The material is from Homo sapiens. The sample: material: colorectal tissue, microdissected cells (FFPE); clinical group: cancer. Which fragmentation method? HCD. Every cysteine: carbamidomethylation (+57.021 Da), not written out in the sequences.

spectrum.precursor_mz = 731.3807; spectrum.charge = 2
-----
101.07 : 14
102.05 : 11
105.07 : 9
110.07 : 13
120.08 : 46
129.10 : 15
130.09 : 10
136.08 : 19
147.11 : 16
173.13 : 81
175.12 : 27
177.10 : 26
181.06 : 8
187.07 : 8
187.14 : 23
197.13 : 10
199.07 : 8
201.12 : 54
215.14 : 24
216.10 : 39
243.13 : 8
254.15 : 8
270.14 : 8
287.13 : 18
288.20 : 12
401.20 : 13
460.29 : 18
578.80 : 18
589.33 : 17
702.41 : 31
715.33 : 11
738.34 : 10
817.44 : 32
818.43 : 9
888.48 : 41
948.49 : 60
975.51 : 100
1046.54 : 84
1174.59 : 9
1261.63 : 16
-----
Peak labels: 175.12 -> y(1) +R, 288.20 -> y(2) +L, 460.29 -> y(4) +AT, 589.33 -> y(5) +E, 702.41 -> y(6) +L, 817.44 -> y(7) +D, 888.48 -> y(8) +A, 975.51 -> y(9) +S, 1046.54 -> y(10) +A, 1261.63 -> y(12) +SQ, 201.12 -> b(2) +SL, 578.80 -> y(11)-H2O++, 270.14 -> b(3)-H2O, 173.13 -> a(2), 187.07 -> internal-AD, 187.14 -> internal-TL-CO, 197.13 -> internal-TL-H2O, 215.14 -> internal-TL, 216.10 -> internal-SQ, 243.13 -> internal-LE, 287.13 -> internal-SQA, 101.07 -> immonium Q, 102.05 -> immonium E
Proposed peptide: SLSQASADLEATLR
Conf.: almost certain
Modifications: none | Elemental formula: C60H104N18O24 | Share of listed intensity explained: 71% | Protein: E3 ubiquitin/ISG15 ligase TRIM25 (TRIM25, Q14258) | Protein's organism: Homo sapiens | Order taken from the database: S1-L2, S3-Q4, A11-T12